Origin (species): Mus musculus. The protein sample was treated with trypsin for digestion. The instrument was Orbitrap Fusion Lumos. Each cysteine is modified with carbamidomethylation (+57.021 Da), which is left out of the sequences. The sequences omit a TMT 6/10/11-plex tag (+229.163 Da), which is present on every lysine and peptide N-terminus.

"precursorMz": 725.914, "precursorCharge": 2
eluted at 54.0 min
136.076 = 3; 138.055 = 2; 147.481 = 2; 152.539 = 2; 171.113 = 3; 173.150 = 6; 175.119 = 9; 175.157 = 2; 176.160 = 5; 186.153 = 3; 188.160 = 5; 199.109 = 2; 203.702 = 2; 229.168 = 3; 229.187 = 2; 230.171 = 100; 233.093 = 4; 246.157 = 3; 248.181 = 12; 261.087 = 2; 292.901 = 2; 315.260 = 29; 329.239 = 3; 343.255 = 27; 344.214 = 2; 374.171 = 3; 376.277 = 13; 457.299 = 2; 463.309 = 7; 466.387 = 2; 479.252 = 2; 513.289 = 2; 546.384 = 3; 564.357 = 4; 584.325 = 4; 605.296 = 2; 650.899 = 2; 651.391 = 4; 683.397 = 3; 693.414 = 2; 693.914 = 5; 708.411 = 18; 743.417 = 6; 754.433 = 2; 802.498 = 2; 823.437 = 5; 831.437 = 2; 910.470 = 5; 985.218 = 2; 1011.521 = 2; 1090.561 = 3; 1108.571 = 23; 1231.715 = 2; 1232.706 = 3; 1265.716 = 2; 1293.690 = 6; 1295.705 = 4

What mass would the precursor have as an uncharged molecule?
The neutral mass is 1449.813 Da, from (m/z − 1.00728) × 2.

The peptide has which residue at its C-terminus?
K, lysine.

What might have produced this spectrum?
1. LPTSDGSTSK, near certain, 99%

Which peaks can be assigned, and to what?
230.17 → whole tag
315.26 → a1
343.26 → b1
1108.57 → y9
708.41 → y5
376.28 → y1
463.31 → y2
743.42 → b5
823.44 → y6
910.47 → y7
651.39 → y4
564.36 → y3
1090.56 → y9-H2O
1011.52 → y8

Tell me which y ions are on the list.
y1, y2, y3, y4, y5, y6, y7, y8 and y9.

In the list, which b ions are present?
b1 and b5.

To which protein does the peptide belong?
E3 ubiquitin-protein ligase MYCBP2 (Mycbp2, Q7TPH6), residues 1386 to 1395.

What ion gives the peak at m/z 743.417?
Ion b5 is the peak at m/z 743.417: the first 5 residues (LPTSD), charge 1+.